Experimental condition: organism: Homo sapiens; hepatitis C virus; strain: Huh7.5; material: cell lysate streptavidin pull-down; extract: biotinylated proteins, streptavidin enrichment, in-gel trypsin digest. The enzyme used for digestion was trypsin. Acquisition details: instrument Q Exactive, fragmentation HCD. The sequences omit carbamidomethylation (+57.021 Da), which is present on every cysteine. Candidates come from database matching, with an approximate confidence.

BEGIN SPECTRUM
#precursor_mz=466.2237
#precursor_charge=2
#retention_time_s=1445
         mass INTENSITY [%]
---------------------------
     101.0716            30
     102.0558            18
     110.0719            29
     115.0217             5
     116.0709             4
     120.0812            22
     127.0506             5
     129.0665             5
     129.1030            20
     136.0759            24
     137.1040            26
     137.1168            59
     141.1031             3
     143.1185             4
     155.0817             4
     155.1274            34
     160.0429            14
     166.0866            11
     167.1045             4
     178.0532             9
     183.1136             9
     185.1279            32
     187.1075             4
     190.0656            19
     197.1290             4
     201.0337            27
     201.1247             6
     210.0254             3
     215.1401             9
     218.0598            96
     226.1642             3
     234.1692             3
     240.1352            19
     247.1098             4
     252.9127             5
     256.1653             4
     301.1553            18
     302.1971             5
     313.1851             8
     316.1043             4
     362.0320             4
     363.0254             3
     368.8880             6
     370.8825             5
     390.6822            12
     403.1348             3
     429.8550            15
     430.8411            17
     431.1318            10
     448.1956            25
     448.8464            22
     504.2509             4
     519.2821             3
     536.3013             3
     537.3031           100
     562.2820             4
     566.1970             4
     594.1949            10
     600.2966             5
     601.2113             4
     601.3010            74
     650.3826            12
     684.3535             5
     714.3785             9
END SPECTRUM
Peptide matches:
* GCIPTM(ox)AR(+10): 99%
Molecular formula: C30[13C]6H64N8[15N]4O12S2 | Monoisotopic mass: 930.4291 Da | Source protein: Mitochondrial 2-oxoglutarate/malate carrier protein (SLC25A11, Q02978) | Protein positions: 183-190 | Order taken from the database: G1-C2, T5-M6
Interpreted peaks:
537.3031,y5-CH4SO
218.0598,b2
601.3010,y5
185.1279,y1
190.0656,a2
301.1553,y5^2+
714.3785,y6
256.1653,y2
504.2509,y4